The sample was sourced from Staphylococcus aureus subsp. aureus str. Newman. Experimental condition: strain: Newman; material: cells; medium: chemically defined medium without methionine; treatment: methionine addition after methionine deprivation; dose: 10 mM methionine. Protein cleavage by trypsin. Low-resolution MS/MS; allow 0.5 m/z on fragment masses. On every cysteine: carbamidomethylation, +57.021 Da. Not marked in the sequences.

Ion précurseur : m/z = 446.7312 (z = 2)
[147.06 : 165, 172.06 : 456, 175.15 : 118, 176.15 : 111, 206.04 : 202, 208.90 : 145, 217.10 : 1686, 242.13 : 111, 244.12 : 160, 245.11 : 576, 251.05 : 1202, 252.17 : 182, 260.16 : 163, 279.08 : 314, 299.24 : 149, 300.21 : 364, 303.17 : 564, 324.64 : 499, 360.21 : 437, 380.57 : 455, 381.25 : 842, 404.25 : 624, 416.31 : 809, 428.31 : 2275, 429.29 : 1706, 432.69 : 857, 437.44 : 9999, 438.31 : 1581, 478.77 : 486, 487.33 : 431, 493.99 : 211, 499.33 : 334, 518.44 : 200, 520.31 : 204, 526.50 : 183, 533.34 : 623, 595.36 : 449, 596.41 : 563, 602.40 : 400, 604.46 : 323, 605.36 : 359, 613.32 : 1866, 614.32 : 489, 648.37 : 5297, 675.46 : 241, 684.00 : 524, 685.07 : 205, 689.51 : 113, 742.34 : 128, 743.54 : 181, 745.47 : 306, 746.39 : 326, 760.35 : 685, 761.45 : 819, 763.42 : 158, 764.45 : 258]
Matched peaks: {"y2 +RK": 303.17, "y3 +T": 404.25, "y4 +E": 533.34, "y5 +D": 648.37, "y5++": 324.64, "y6 +I": 761.45, "y6++": 381.25, "b2 +MI": 245.11, "b3 +D": 360.21, "b6 +ETR": 746.39, "a2": 217.10, "parent-H2O++": 437.44}
Top candidate: MIDETRK
Confidence: 98%
Elemental formula: C36H65N11O13S
Monoisotopic mass: 891.4484 Da
Precursor error: -0.6 ppm
Matched intensity: 52%
Protein match: Aspartate-semialdehyde dehydrogenase (asd, A0A0H3KGC8)
Protein positions: 205-211
Order not fixed by the main ion series: none